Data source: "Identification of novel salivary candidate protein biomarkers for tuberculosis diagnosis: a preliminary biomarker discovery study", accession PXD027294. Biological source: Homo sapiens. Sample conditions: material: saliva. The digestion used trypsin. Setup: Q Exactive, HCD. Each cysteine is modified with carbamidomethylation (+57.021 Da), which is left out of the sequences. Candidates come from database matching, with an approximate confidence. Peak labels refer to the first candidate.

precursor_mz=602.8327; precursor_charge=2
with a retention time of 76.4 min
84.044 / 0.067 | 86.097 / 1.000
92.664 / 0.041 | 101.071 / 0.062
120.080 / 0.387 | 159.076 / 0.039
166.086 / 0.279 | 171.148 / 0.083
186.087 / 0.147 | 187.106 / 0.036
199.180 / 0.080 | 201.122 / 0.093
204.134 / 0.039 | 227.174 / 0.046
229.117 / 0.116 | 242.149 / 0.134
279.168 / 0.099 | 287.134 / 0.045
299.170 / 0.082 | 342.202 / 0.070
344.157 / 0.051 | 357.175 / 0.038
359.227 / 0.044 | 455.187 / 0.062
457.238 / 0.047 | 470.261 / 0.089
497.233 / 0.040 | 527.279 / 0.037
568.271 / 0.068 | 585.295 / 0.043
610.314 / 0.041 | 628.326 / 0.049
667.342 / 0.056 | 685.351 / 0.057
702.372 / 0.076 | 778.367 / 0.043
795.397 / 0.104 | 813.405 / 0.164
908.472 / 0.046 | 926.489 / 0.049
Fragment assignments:
* 166.086 = y1+ +F
* 279.168 = y2+ +L
* 229.117 = b2+ +LD
* 342.202 = b3+ +I
* 470.261 = b4+ +Q
* 527.279 = b5+ +G
* 628.326 = b6+ +T
* 685.351 = b7+ +G
* 813.405 = b8+ +Q
* 926.489 = b9+ +L
* 610.314 = b6-H2O+
* 667.342 = b7-H2O+
* 795.397 = b8-H2O+
* 908.472 = b9-H2O+
* 201.122 = a2+
* 159.076 = int GT
* 186.087 = int QG
* 199.180 = int LL-CO
* 227.174 = int LL
* 242.149 = int IQ
* 287.134 = int QGT
* 299.170 = int IQG
* 344.157 = int QGTG
* 357.175 = int DIQ
* 84.044 = imm(Q-NH3)
* 86.097 = imm(L/I)
* 101.071 = imm(Q)
* 120.080 = imm(F)
Best candidate: LDIQGTGQLLF
Estimated probability: 99%
Mass error: +0.8 ppm
Share of listed intensity explained: 85%
Backbone bonds with an ion: 9 of 10
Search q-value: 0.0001
From protein: Polymeric immunoglobulin receptor (PIGR, P01833)
Location: 193-203
Protein's organism: Homo sapiens
Precursor neutral mass: 1203.651 Da
Specificity: one end was not made by the enzyme
Residues whose order the peaks leave open: L1-D2